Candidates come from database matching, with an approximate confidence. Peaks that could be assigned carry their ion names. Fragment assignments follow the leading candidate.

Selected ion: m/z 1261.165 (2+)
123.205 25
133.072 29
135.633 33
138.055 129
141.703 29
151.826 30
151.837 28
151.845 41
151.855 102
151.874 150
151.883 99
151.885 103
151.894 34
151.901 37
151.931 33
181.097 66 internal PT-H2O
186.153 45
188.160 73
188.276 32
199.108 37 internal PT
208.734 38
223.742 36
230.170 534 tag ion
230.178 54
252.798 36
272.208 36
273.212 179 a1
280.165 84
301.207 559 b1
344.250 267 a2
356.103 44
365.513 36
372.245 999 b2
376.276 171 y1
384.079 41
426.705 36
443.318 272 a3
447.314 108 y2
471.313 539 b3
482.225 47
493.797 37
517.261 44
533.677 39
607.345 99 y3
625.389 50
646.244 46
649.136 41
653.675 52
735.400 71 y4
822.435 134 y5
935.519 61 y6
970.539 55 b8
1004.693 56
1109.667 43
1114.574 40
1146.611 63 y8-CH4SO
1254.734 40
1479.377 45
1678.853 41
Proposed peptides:
1) (+229.16)-AAVPTVSDQAAAM(+15.99)QLSQC(+57.02)AK(+229.16) (prob. 99%)
PTMs: a TMT 6/10/11-plex tag on the N-terminus, oxidation on M13, carbamidomethylation on C18 and a TMT 6/10/11-plex tag on K20; Monoisotopic mass: 2520.3082 Da; Bonds covered: 10 of 19; Observed mass: 2520.315 Da; Residues whose order the peaks leave open: P4-D8, Q9-Q14

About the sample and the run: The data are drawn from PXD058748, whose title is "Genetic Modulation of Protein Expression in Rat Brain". Sample: Rattus norvegicus. Conditions of this sample: material: whole brain. Enzyme used for proteolysis: trypsin. Which instrument and fragmentation? Orbitrap Fusion and HCD.